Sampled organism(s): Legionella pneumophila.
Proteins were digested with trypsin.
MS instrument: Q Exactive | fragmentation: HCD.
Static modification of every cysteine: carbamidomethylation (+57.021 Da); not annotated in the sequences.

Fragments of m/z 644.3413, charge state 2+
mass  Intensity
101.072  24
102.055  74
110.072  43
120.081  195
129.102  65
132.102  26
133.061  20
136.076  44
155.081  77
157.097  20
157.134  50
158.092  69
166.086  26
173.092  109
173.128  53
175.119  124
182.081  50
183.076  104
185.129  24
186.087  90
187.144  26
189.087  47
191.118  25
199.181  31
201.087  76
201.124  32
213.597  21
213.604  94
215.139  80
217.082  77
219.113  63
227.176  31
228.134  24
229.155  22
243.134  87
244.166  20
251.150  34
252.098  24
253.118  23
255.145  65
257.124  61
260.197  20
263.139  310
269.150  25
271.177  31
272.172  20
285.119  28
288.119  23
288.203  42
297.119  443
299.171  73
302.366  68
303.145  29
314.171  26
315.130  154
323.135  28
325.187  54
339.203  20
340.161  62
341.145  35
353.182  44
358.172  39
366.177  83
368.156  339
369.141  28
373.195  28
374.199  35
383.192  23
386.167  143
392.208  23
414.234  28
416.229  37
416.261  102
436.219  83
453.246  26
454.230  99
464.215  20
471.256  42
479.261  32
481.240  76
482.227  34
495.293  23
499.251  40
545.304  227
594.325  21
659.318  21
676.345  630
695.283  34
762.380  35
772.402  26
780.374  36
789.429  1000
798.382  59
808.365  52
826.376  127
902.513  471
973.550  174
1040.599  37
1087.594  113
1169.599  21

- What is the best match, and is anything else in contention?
  EANALLMEQLR - confident, 99%

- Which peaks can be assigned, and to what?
  175.119 -> y1; 288.203 -> y2; 416.261 -> y3; 545.304 -> y4; 676.345 -> y5; 789.429 -> y6; 902.513 -> y7; 973.550 -> y8; 1087.594 -> y9; 201.087 -> b2; 315.130 -> b3; 386.167 -> b4; 499.251 -> b5; 158.092 -> y1-NH3; 271.177 -> y2-NH3; 659.318 -> y5-NH3; 772.402 -> y6-NH3; 183.076 -> b2-H2O; 297.119 -> b3-H2O; 368.156 -> b4-H2O; 369.141 -> b4-NH3; 481.240 -> b5-H2O; 482.227 -> b5-NH3; 594.325 -> b6-H2O; 102.055 -> a1; 173.092 -> a2; 358.172 -> a4; 471.256 -> a5; 157.134 -> internal AL-CO; 185.129 -> internal AL; 186.087 -> internal AN; 199.181 -> internal LL-CO; 227.176 -> internal LL; 257.124 -> internal ANA; 299.171 -> internal NAL; 101.072 -> imm. Q

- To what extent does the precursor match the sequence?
  We calculate m/z 644.3399, so the error is +2.2 ppm.

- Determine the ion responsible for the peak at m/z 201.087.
  Ion: b2. m/z: 201.087. Corresponds to the first 2 residues (EA), charge 1+.

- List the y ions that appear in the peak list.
  y1, y2, y3, y4, y5, y6, y7, y8 and y9.

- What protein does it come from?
  Pilus assembly protein FimV (O6C86_06770, A0AAP3HD63), residues 363 to 373; the same sequence is also encoded elsewhere (other genes: 3).